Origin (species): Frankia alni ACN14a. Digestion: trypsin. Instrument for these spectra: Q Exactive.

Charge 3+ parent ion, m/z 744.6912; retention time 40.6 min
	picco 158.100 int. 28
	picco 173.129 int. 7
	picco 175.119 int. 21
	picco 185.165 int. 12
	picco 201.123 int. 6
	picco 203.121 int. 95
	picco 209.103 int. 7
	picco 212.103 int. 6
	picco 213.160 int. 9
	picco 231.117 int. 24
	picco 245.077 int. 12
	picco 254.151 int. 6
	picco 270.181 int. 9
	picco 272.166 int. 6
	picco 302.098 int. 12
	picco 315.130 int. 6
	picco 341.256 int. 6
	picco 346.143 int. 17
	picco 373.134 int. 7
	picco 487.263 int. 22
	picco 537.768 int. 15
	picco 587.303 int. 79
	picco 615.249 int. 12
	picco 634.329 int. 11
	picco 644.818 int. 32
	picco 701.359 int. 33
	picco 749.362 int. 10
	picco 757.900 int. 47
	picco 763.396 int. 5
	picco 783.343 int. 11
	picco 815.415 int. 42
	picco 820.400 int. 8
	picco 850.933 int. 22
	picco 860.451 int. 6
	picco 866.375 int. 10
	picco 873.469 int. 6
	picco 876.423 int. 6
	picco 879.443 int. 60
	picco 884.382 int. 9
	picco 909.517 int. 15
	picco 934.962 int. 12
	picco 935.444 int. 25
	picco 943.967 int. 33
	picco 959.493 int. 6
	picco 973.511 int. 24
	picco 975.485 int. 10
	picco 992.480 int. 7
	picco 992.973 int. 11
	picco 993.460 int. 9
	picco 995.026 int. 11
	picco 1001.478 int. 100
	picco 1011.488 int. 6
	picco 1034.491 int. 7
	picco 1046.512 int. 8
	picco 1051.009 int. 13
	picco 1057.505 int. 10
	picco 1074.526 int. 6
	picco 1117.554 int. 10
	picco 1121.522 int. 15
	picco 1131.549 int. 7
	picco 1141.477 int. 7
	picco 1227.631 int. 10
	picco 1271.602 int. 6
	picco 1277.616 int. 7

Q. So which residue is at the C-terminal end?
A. Arginine [R].

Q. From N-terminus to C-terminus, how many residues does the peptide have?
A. It contains 22 residues.

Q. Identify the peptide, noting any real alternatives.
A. {"MVDEGADLIDVGGESTRPGASR": "99%"}

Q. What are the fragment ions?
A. y1 175.119, a2 203.121, b2 231.117, int(DE) 245.077, int(DEG) 302.098, b3 346.143, int(DEGA) 373.134, y5 487.263, y11^2 537.768, y12^2 587.303, y13^2 644.818, y14^2 701.359, y15^2 757.900, y16^2 815.415, y17^2 850.933, y18^2 879.443, y19-H2O^2 934.962, y19-NH3^2 935.444, y19^2 943.967, y20-H2O^2 992.480, y20-NH3^2 992.973, y20^2 1001.478, y21^2 1051.009, y11-NH3 1057.505, y11 1074.526, y13-NH3 1271.602
Likely co-fragmented peptide: LVGVSVDADGAPAYR, charge 2, m/z 745.39; its peaks: b2 213.160, b3 270.181, y6 634.329, y7 749.362, y8 820.400, y10 1034.491, y11 1121.522, y13 1277.616